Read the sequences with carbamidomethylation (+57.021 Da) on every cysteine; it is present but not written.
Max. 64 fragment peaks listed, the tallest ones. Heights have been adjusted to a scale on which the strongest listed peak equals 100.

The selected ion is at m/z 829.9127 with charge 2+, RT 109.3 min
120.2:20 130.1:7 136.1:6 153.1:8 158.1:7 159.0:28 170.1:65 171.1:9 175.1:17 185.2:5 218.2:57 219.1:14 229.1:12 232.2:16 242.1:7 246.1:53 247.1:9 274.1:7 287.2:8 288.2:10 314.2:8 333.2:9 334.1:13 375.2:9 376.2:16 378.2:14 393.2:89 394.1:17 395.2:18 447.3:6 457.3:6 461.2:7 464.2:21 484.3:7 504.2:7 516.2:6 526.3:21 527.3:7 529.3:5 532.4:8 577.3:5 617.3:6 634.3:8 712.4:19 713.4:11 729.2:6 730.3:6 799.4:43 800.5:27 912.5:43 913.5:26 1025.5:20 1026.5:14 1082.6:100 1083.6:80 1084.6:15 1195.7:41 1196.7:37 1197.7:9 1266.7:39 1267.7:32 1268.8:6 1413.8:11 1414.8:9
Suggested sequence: NMFALGLLSWMYGR, 99%
Elemental formula: C77H115N19O18S2 | Matched intensity: 79% | Cleavages seen: 12 of 13 | Protein match: Pyruvate synthase (MSMEG_4646, A0R171) | Residues: 172-185 | Neutral mass: 1657.811 Da | Stretches of unproven order: N1-M2
Ions assigned:
1082.6  y9
393.2  b3
1083.6  y9+i
218.2  a2
246.1  b2
912.5  y7
799.4  y6
1195.7  y10
1266.7  y11
1196.7  y10+i
1267.7  y11+i
159.0  Imm-W
800.5  y6+i
913.5  y7+i
526.3  y4
464.2  b4
1025.5  y8
120.2  Imm-F
712.4  y5
395.2  y3
175.1  y1
394.1  b3+i
232.2  y2
376.2  b3-17
1026.5  y8+i
378.2  y3-17
229.1  b2-17
713.4  y5+i
1413.8  y12
375.2  b3-18
1414.8  y12+i
634.3  b6
158.1  y1-17
527.3  y4+i
447.3  b4-17
730.3  b7-17
617.3  b6-17
136.1  Imm-Y
577.3  b5

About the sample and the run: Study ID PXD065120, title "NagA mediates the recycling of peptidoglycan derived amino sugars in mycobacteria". Source species: Mycolicibacterium smegmatis. Recorded for this sample: material: whole cells; medium: Middlebrook 7H9; time: mid-exponential phase (OD600 0.8); genotype: wild type. Proteins were proteolysed with trypsin. Recorded on Orbitrap Fusion. Fragment tolerance: 0.5 m/z.